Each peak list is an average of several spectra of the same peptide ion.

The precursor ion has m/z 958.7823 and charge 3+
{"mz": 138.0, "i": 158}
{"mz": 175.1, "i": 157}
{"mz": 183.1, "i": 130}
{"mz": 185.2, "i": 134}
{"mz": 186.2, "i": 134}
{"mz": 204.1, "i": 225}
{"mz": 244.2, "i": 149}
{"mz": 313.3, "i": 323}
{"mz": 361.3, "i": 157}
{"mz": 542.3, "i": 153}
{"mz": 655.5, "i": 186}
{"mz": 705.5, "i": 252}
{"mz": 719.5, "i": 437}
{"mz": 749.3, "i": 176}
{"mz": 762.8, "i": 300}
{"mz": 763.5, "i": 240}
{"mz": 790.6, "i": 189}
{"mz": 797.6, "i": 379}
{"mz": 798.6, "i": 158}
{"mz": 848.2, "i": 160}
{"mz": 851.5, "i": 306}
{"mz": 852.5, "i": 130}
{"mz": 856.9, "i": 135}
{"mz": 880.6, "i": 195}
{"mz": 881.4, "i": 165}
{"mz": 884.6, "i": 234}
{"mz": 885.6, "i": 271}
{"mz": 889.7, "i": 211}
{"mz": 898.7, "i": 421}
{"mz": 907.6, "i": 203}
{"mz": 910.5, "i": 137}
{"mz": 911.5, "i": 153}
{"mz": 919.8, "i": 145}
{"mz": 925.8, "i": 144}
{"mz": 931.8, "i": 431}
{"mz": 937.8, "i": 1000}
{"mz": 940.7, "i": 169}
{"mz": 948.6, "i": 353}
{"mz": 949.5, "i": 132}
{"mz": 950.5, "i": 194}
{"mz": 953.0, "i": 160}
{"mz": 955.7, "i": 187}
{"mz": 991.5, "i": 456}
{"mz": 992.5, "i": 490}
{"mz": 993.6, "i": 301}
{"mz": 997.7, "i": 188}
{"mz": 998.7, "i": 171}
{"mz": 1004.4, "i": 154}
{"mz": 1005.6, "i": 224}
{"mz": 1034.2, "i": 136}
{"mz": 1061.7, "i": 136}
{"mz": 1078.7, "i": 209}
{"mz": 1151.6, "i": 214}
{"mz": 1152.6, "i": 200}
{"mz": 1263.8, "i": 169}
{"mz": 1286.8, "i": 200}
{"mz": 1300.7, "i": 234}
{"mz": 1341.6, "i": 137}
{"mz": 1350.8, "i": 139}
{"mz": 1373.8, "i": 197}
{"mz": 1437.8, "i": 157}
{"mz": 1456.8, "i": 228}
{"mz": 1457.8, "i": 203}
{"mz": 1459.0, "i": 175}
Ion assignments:
- 175.1: y1
- 313.3: y3-H2O
- 719.5: y7 or y15^2
- 762.8: b14^2
- 790.6: y8
- 797.6: b15-H2O^2
- 848.2: b16-H2O^2
- 851.5: b7
- 852.5: b7+i
- 856.9: b16^2
- 898.7: b17-H2O^2
- 907.6: b17^2
- 910.5: a8
- 948.6: y10
- 949.5: y10+i
- 953.0: parent-H2O^3
- 1034.2: b20-H2O^2
- 1061.7: y11
- 1078.7: b21^2
- 1151.6: y23^2
- 1263.8: y13
- 1300.7: b12
- 1350.8: y14 or b27^2
- 1437.8: y15 or b13
Peptide matches:
1) RAESEYDSFGTGHSSTTISAALGM(+15.99)AVGR (0.90)
Backbone bonds with an ion: 11 of 27
Residues whose order the peaks leave open: R1-E5, Y6-D7, S8-G12, H13-S14, S19-A20, L22-G27

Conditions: The sample originates from Zea mays. Fragmentation = HCD. Expect fragment mass errors of up to 0.5 m/z.